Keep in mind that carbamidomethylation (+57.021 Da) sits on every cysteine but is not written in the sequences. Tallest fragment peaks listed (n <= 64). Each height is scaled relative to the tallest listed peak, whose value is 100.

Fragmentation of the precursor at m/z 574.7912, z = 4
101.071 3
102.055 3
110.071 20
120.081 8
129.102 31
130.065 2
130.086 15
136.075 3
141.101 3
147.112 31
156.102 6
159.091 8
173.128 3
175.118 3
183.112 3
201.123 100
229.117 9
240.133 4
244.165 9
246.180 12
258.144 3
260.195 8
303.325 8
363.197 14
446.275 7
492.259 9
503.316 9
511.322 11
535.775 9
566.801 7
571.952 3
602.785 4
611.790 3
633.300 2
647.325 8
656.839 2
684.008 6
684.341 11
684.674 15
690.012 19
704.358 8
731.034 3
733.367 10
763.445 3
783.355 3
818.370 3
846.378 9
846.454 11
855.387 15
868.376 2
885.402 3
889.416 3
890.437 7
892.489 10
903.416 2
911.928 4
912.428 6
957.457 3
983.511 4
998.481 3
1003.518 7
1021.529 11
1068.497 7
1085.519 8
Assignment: DIQNIREDELSHLDDSGIVK
Match confidence: confident
Mods: none; Chemical formula: C96H158N28O37; Calculated monoisotopic mass: 2295.1343 Da; Intensity explained: 54%; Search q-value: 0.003; Neutral mass: 2295.136 Da; Order not fixed by the main ion series: D1-I2, N4-D8, E9-L10, S16-I18
Fragment assignments:
101.071 3 imm. Q
102.055 3 imm. E
110.071 20 imm. H
120.081 8 none
129.102 31 y1-H2O
130.065 2 none
130.086 15 y1-NH3
136.075 3 none
141.101 3 none
147.112 31 y1
156.102 6 none
159.091 8 none
173.128 3 none
175.118 3 none
183.112 3 none
201.123 100 a2
229.117 9 b2
240.133 4 int SGI-H2O
244.165 9 none
246.180 12 y2
258.144 3 int SGI
260.195 8 none
303.325 8 none
363.197 14 none
446.275 7 none
492.259 9 y9^2+
503.316 9 y5
511.322 11 none
535.775 9 y10^2+
566.801 7 none
571.952 3 none
602.785 4 none
611.790 3 none
633.300 2 none
647.325 8 y17^3+
656.839 2 y12^2+
684.008 6 none
684.341 11 none
684.674 15 none
690.012 19 y18^3+
704.358 8 none
731.034 3 none
733.367 10 y7
763.445 3 none
783.355 3 none
818.370 3 none
846.378 9 none
846.454 11 y8
855.387 15 none
868.376 2 none
885.402 3 none
889.416 3 none
890.437 7 none
892.489 10 none
903.416 2 none
911.928 4 none
912.428 6 none
957.457 3 none
983.511 4 y9
998.481 3 none
1003.518 7 none
1021.529 11 none
1068.497 7 none
1085.519 8 none

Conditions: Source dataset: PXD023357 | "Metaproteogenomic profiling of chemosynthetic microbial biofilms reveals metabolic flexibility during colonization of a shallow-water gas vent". Sample details: organism: microbial mat metagenome (Epsilon- and Gammaproteobacteria); material: filamentous microbial biofilm; setting: shallow-water marine gas vent, about 3 m depth; extract: total protein, Laemmli buffer and urea, in-gel trypsin digest; method: label-free nanoLC-MS/MS, C18, Q Exactive HF, data-dependent acquisition. Digest: trypsin.